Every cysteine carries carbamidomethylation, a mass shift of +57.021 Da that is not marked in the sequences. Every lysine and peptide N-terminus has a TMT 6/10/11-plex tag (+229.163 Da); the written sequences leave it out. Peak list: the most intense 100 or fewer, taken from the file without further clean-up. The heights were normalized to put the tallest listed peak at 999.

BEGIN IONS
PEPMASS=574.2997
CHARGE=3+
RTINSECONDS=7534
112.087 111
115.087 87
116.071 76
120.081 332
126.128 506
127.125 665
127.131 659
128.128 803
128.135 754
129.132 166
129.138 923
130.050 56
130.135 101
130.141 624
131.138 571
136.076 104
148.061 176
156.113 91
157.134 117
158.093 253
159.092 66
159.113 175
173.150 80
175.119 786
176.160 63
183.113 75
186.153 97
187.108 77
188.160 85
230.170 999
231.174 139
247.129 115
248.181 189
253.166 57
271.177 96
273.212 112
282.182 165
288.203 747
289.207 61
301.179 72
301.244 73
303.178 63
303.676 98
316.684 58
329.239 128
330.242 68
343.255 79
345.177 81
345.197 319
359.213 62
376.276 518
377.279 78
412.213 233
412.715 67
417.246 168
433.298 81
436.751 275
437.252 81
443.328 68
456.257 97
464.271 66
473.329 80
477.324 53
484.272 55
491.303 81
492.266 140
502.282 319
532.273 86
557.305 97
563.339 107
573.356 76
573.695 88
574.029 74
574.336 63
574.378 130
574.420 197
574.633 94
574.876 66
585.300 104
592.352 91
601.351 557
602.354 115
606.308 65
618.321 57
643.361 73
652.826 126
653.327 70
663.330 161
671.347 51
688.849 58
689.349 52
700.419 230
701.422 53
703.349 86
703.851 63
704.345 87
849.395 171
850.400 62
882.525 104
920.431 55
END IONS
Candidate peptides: {"DFNGADAIRDELR": 0.99}
Modified residues: only the fixed ones
Elemental formula: C70[13C]4H118N21[15N]O25
Theoretical neutral mass: 1719.8743 Da
Intensity explained: 62%
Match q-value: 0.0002
Precursor neutral mass: 1719.877 Da
Fragment assignments: 112.087 immonium R-NH3, 120.081 immonium F, 126.128 tag reporter, 127.125 tag reporter, 127.131 tag reporter, 128.128 tag reporter, 128.135 tag reporter, 129.132 tag reporter, 129.138 tag reporter, 130.135 tag reporter, 130.141 tag reporter, 131.138 tag reporter, 158.093 y(1)-NH3, 175.119 y(1), 230.170 whole tag, 231.174 whole tag iso1, 271.177 y(2)-NH3, 288.203 y(2), 289.207 y(2) iso1, 345.197 b(1), 417.246 y(3), 436.751 y(7)++, 437.252 y(7)++ iso1, 456.257 int. DAIR, 464.271 a(2), 492.266 b(2), 532.273 y(4), 606.308 b(3), 652.826 b(10)++, 653.327 b(10)++ iso1, 663.330 b(4), 671.347 y(5)-NH3, 688.849 y(12)++, 689.349 y(12)++ iso1, 849.395 b(6), 850.400 b(6) iso1, 920.431 b(7)

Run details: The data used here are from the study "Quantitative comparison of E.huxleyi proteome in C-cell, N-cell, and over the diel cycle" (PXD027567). The sample analysed here came from Emiliania huxleyi. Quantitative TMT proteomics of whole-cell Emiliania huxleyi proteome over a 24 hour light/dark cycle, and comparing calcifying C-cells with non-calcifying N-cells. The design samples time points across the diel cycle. The protease here was trypsin. Peptides were fragmented with HCD and the spectra were recorded on Q Exactive HF.